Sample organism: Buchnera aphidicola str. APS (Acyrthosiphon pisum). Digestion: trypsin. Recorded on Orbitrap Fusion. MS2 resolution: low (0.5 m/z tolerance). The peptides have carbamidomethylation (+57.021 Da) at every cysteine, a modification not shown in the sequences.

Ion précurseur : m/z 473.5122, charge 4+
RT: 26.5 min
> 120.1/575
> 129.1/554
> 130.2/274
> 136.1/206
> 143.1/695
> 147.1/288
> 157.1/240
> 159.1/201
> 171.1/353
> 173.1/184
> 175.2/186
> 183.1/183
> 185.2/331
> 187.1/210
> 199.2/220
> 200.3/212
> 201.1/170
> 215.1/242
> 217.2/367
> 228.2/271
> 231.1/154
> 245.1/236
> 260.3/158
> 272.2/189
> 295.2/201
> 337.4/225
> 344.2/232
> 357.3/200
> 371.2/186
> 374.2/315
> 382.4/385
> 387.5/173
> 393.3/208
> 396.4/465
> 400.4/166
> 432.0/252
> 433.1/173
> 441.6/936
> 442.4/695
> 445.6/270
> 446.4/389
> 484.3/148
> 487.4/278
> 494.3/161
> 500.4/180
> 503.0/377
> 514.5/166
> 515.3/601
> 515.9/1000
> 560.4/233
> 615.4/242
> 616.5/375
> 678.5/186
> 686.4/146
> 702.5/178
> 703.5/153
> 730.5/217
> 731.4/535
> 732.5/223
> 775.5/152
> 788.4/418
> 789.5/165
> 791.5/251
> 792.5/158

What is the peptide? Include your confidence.
1) VKHPSEIVNVGDEINIK: very high

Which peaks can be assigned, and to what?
[(129.1, "y1-H2O"), (147.1, "y1"), (183.1, "b3++"), (228.2, "b2"), (260.3, "y2"), (374.2, "y3"), (396.4, "b7++"), (487.4, "y4"), (503.0, "b9++"), (616.5, "y5"), (731.4, "y6"), (732.5, "y6 isotope"), (788.4, "y7"), (789.5, "y7 isotope"), (791.5, "b7"), (792.5, "b7 isotope")]

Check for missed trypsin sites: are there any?
1 skipped, after K2.

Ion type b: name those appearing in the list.
b2, b3, b7 and b9.

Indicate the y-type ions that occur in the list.
y1, y2, y3, y4, y5, y6 and y7.

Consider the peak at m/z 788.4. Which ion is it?
Peak at m/z 788.4, assigned y7: the last 7 residues (GDEINIK), charge 1+.